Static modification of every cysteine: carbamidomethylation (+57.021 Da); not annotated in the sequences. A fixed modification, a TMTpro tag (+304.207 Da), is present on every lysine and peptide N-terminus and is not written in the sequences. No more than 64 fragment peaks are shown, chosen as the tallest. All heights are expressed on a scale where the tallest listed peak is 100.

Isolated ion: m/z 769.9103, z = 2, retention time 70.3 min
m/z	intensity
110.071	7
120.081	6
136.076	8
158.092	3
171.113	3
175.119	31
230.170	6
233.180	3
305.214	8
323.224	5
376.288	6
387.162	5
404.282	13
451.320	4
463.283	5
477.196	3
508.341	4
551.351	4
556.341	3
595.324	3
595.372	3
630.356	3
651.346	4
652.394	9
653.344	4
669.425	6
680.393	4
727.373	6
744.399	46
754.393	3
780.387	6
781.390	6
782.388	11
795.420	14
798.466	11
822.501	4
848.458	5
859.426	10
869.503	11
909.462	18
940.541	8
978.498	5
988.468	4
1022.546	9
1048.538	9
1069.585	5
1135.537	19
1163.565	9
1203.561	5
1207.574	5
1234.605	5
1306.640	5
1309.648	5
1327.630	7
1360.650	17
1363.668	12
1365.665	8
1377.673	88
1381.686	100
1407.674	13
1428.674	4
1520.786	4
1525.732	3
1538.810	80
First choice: VFEDNLLNDR
Probability: 0.99
Modifications: only the fixed ones
Matched intensity: 40%
Bonds covered: 7 of 9
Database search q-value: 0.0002
Residues whose order the peaks leave open: L7-D9
Fragment annotation:
110.071	7	unknown
120.081	6	imm F
136.076	8	unknown
158.092	3	y1-NH3
171.113	3	unknown
175.119	31	y1
230.170	6	unknown
233.180	3	unknown
305.214	8	whole tag
323.224	5	unknown
376.288	6	a1
387.162	5	y3-NH3
404.282	13	b1
451.320	4	unknown
463.283	5	unknown
477.196	3	unknown
508.341	4	unknown
551.351	4	b2
556.341	3	unknown
595.324	3	unknown
595.372	3	unknown
630.356	3	y5
651.346	4	unknown
652.394	9	a3
653.344	4	unknown
669.425	6	unknown
680.393	4	b3
727.373	6	y6-NH3
744.399	46	y6
754.393	3	unknown
780.387	6	unknown
781.390	6	unknown
782.388	11	unknown
795.420	14	b4
798.466	11	unknown
822.501	4	unknown
848.458	5	unknown
859.426	10	y7
869.503	11	unknown
909.462	18	b5
940.541	8	unknown
978.498	5	unknown
988.468	4	y8
1022.546	9	b6
1048.538	9	unknown
1069.585	5	unknown
1135.537	19	y9
1163.565	9	unknown
1203.561	5	unknown
1207.574	5	unknown
1234.605	5	unknown
1306.640	5	unknown
1309.648	5	unknown
1327.630	7	unknown
1360.650	17	unknown
1363.668	12	unknown
1365.665	8	unknown
1377.673	88	unknown
1381.686	100	unknown
1407.674	13	unknown
1428.674	4	unknown
1520.786	4	unknown
1525.732	3	unknown
1538.810	80	precursor

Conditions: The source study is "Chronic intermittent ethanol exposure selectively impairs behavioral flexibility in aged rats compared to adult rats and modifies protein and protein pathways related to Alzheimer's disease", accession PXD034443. The sample comes from Rattus norvegicus. The sample: material: hippocampus; time: aged (70 weeks old at start); tmt mix: ethanol gavage and water gavage rats; fraction: 20. Peptides were produced with trypsin as the protease. Instrument used: Q Exactive HF.